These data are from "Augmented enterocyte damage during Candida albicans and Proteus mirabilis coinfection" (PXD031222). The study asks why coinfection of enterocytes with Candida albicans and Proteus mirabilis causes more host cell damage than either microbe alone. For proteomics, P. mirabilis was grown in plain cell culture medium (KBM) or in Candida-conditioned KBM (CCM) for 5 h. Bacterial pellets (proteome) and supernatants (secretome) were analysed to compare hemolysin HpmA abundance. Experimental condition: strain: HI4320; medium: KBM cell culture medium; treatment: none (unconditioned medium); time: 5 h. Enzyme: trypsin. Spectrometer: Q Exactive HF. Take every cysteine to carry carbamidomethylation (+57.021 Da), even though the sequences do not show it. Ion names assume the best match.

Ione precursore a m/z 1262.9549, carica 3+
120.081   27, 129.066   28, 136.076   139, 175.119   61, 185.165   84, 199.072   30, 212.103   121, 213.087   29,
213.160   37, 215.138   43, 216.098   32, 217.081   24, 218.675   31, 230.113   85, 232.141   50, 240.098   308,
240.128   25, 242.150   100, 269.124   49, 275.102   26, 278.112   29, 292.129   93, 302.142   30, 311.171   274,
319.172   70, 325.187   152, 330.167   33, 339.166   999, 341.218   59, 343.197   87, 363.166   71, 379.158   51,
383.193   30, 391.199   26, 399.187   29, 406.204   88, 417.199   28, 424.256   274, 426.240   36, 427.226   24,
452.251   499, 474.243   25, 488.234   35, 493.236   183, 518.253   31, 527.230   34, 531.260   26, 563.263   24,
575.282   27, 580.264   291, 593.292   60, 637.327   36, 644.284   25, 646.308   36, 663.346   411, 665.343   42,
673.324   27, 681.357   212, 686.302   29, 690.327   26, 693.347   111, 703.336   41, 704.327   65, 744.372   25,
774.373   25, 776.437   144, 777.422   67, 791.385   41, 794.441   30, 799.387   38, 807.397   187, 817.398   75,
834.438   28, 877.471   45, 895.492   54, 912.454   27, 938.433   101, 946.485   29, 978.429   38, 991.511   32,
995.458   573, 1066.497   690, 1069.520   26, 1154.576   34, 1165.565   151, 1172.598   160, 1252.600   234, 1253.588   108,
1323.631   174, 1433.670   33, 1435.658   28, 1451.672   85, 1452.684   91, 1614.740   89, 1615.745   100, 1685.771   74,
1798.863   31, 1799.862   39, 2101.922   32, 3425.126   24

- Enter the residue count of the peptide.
  36 residues long.

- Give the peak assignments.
  175.119,y1 +R
232.141,y2 +G
319.172,y3 +S
406.204,y4 +S
493.236,y5 +S
580.264,y6 +S
693.347,y7 +I
807.397,y8 +N
938.433,y9 +M
995.458,y10 +G
1066.497,y11 +A
1165.565,y12 +V
1252.600,y13 +S
1323.631,y14 +A
1451.672,y15 +Q
1614.740,y16 +Y
1685.771,y17 +A
1798.863,y18 +L
240.098,b2 +(-17.03)-QQ
339.166,b3 +V
452.251,b4 +I
681.357,b6 +QT
794.441,b7 +L
895.492,b8 +T
1172.598,b10 +NY
302.142,y3-NH3
978.429,y10-NH3
1433.670,y15-H2O
663.346,b6-H2O
776.437,b7-H2O
777.422,b7-NH3
877.471,b8-H2O
991.511,b9-H2O
1154.576,b10-H2O
212.103,a2
311.171,a3
424.256,a4
129.066,AG internal
185.165,VI-CO internal
199.072,SE-H2O internal
213.160,VI internal
215.138,TL internal
216.098,TN internal
217.081,SE internal
230.113,QT internal
242.150,IQ internal
278.112,NY internal
292.129,YQ internal
325.187,IQT-H2O internal
330.167,DLT internal
341.218,QVI internal
343.197,IQT internal
363.166,AYQ internal
379.158,TNY internal
391.199,NYL internal
417.199,DLTS internal
136.076,immonium Y
1452.684,y15 iso1
1615.745,y16 iso1
1799.862,y18 iso1

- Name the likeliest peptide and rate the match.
  (-17.03)-QQVIQTLTNYLADLTSSELAYQASVAGMNISSSSGR
Assignment confidence: secure

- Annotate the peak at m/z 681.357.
  m/z 681.357 is assigned as b6, that is, the first 6 residues (QQVIQT), charge 1+.

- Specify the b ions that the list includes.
  b2, b3, b4, b6, b7, b8 and b10.

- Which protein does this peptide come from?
  Protease 3 (ptrA, B4F2F8, Proteus mirabilis), residues 566 to 601.

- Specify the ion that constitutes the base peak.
  m/z 339.166 = b3; the first 3 residues (QQV), charge 1+.